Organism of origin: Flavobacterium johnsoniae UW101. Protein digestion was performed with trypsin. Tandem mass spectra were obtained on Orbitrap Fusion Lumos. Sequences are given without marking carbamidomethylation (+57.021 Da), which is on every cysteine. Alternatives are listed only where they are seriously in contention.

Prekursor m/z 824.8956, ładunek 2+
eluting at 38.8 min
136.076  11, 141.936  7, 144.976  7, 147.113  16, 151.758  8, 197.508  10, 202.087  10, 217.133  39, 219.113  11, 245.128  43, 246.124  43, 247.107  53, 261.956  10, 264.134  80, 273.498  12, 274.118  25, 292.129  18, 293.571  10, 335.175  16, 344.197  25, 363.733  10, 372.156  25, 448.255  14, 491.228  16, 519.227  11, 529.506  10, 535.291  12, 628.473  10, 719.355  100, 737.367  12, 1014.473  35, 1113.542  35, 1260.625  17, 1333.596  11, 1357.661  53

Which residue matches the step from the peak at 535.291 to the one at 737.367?
Between the peaks lies a gap of 202.076, matching tryptophan (W) with oxidation, for which the residue mass is 202.074.

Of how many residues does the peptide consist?
13 residues.

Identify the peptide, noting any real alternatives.
#1 QYPFVYNW[Oxidation]SIGMK (prob. 90%)
#2 QYPFVYNWSIGM[Oxidation]K (prob. 5%)
These differ only in where the modification sits.

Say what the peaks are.
147.113 = y1, 335.175 = y3, 448.255 = y4, 535.291 = y5, 737.367 = y6, 1014.473 = y8, 1113.542 = y9, 1357.661 = y11, 292.129 = b2, 719.355 = y6-18, 274.118 = b2-18, 372.156 = b3-17, 519.227 = b4-17, 264.134 = a2, 217.133 = int. PF-28, 245.128 = int. PF, 344.197 = int. PFV, 136.076 = imm(Y)

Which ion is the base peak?
For m/z 719.355, the assignment is y6-18: the last 6 residues (WSIGMK), charge 1+ after loss of water.

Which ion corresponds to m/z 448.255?
m/z 448.255 is labelled y4, which refers to the last 4 residues (IGMK), charge 1+.

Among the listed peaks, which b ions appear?
b2.

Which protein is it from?
YD repeat protein (Fjoh_0606, A5FMC0), residues 669 to 681.